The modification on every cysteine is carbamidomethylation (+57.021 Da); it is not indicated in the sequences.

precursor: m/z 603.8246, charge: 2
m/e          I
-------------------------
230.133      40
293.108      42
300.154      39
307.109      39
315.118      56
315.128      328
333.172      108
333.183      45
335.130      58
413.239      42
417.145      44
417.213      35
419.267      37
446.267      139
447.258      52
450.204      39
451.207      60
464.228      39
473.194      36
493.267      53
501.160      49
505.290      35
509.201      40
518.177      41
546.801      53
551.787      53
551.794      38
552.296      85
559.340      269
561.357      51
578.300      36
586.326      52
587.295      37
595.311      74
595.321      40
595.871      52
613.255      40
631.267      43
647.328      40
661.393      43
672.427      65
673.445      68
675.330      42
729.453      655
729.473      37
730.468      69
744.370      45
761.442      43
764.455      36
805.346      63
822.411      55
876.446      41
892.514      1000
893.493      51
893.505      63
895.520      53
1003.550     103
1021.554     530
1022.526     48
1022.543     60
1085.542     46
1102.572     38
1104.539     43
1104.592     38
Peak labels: [(333.172, "y3"), (446.267, "y4"), (559.340, "y5"), (672.427, "y6"), (729.453, "y7"), (892.514, "y8"), (1021.554, "y9"), (546.801, "y10^2"), (315.128, "b3"), (1003.550, "y9-H2O"), (631.267, "b6-NH3"), (744.370, "b7-NH3"), (595.311, "p-NH3^2"), (300.154, "int IGE"), (413.239, "int LIGE"), (447.258, "int YGLL")]
Interpretation: NAEYGLLIGEK
Confidence in the match: confident
Molecular formula: C54H87N13O18 | Cleavages seen: 8 of 10 | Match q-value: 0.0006 | Protein match: N-acetyltransferase domain-containing protein (NEF87_002020, A0ABY6HQE9) | Species: Candidatus Lokiarchaeum | Observed mass: 1205.635 Da | Order taken from the database: G9-K11

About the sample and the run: Material from Candidatus Lokiarchaeum ossiferum was analysed. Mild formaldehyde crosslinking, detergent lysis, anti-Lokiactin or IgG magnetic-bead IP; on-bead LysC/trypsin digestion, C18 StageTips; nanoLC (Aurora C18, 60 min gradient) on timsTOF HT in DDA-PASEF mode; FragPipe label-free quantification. The sample: material: formaldehyde-crosslinked cell lysate; treatment: anti-Lokiactin antibody pull-down; extract: immunoprecipitation, on-bead digest. Digestion protease: trypsin. Source instrument: timsTOF HT.